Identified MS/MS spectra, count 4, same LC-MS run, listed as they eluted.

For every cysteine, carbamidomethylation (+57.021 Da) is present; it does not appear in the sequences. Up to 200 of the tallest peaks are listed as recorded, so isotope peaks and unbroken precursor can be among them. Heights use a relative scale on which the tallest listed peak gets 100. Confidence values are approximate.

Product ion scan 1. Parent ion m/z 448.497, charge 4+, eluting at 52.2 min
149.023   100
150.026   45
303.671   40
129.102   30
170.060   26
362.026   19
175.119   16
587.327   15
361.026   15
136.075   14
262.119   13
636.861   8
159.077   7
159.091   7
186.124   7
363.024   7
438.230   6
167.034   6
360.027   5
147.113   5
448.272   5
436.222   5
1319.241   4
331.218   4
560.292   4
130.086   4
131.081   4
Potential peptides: {"GTFNVVAVKAPGFGDRR": "90%"}
Bonds covered: 6 of 16; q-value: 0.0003; Stretches of unproven order: G1-T2, F3-V5, A7-K9, A10-D15
Peaks accounted for:
131.081 → a2
159.077 → b2
175.119 → y1
331.218 → y2
438.230 → y8 2+
587.327 → y11 2+
636.861 → y12 2+

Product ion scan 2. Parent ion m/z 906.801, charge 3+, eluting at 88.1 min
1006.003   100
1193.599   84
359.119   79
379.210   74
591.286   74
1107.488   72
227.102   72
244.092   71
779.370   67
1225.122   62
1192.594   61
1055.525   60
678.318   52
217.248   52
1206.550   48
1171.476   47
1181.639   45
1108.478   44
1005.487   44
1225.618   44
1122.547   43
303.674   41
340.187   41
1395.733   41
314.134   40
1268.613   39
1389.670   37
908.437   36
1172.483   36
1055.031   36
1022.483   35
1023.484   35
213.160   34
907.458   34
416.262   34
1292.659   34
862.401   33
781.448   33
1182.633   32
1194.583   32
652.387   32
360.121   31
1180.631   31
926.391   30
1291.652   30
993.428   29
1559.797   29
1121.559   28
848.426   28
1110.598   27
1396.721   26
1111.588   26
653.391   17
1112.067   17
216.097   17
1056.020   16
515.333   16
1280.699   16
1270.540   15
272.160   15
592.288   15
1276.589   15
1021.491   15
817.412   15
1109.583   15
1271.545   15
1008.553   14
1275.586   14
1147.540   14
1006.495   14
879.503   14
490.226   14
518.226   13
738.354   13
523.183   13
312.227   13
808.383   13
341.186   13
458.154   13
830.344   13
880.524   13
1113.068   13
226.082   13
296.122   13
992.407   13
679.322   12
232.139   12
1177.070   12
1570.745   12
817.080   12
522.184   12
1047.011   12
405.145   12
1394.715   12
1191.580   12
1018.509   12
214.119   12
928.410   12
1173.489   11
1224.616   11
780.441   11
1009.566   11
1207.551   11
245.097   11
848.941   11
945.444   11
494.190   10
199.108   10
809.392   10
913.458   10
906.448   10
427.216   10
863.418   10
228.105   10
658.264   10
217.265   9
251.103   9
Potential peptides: {"ALSPEIVGQEHYDVATEVQHVLQR": "90%"}
Bonds covered: 10 of 23; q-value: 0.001; Stretches of unproven order: A1-S3, P4-Y12, D13-V14, L22-R24
Peaks accounted for:
272.160 → b3
416.262 → y3
515.333 → y4
652.387 → y5
653.391 → y5 isotope
780.441 → y6
879.503 → y7
1008.553 → y8
1109.583 → y9
1180.631 → y10
1181.639 → y10 isotope
1182.633 → y10 2nd isotope
1394.715 → y12

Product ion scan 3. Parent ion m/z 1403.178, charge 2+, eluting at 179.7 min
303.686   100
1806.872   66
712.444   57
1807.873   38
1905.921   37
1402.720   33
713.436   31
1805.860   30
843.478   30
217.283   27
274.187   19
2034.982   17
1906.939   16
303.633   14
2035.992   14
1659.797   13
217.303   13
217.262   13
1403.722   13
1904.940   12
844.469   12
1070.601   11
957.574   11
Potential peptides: {"EATGNDALEVFEQAMENIMPVLEVR": "90%"}
Bonds covered: 6 of 24; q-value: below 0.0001; Stretches of unproven order: E1-E9, F11-E16, N17-I18, P20-E23, V24-R25
Peaks accounted for:
274.187 → y2
712.444 → y6
843.478 → y7
1070.601 → y9
1805.860 → y15
1806.872 → y15 isotope
1807.873 → y15 2nd isotope
1904.940 → y16

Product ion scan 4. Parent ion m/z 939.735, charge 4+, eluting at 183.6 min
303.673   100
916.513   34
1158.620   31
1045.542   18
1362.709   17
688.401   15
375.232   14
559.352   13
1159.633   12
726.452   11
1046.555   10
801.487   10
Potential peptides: {"ALKLNHVETLILDEADEMLNMGFLEDIEAIISR": "90%"}
Bonds covered: 8 of 32; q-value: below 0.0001; Stretches of unproven order: A1-M21, G22-F23, A29-I30, I31-R33
Peaks accounted for:
375.232 → y3
559.352 → y5
688.401 → y6
801.487 → y7
916.513 → y8
1045.542 → y9
1158.620 → y10
1159.633 → y10 isotope
1362.709 → y12

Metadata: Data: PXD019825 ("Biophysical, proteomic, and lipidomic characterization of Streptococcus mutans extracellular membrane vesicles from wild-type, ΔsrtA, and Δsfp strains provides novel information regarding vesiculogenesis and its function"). Sample origin: Streptococcus mutans serotype C. Conditions of this sample: material: cytoplasmic membrane; medium: Terleckyj defined medium; genotype: wild type. Protease for the digest: trypsin. Source instrument: Q Exactive HF.